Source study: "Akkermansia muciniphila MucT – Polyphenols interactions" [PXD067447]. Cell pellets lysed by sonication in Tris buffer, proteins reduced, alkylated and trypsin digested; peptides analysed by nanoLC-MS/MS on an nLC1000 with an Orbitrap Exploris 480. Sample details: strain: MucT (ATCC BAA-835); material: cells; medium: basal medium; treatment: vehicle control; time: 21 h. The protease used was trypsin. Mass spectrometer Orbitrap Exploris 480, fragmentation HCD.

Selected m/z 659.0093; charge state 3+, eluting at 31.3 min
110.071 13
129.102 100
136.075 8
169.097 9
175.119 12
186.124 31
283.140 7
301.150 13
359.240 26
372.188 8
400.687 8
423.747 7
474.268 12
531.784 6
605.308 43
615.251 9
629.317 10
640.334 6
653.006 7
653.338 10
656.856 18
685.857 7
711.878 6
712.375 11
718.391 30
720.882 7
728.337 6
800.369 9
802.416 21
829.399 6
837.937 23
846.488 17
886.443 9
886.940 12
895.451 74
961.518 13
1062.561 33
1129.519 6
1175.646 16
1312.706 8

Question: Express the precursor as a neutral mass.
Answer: 1974.006 Da, which is the difference m/z − 1.00728 multiplied by 3.

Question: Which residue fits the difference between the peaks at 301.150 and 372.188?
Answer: Peak-to-peak difference 71.038; matches alanine (A), residue mass 71.037.

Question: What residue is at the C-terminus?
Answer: It is arginine (R).

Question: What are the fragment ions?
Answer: 175.119: y1, 359.240: y3, 474.268: y4, 605.308: y5, 718.391: y6, 846.488: y7, 423.747: y7(2+), 961.518: y8, 1062.561: y9, 531.784: y9(2+), 1175.646: y10, 1312.706: y11, 656.856: y11(2+), 720.882: y12(2+), 802.416: y13(2+), 837.937: y14(2+), 895.451: y15(2+), 186.124: b2, 301.150: b3, 372.188: b4, 800.369: b7, 400.687: b7(2+), 1129.519: b10, 629.317: b11(2+), 685.857: b12(2+), 711.878: y12-H2O(2+), 712.375: y12-NH3(2+), 886.443: y15-H2O(2+), 886.940: y15-NH3(2+), 169.097: b2-NH3, 283.140: b3-H2O, 653.006: parent-H2O(3+), 653.338: parent-NH3(3+), 110.071: imm H, 136.075: imm Y

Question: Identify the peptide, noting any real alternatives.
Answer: GKDAYQHLTDKIMDAIR - 99%

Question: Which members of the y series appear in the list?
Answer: y1, y3, y4, y5, y6, y7, y8, y9, y10, y11, y12, y13, y14 and y15.

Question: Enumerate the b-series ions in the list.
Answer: b2, b3, b4, b7, b10, b11 and b12.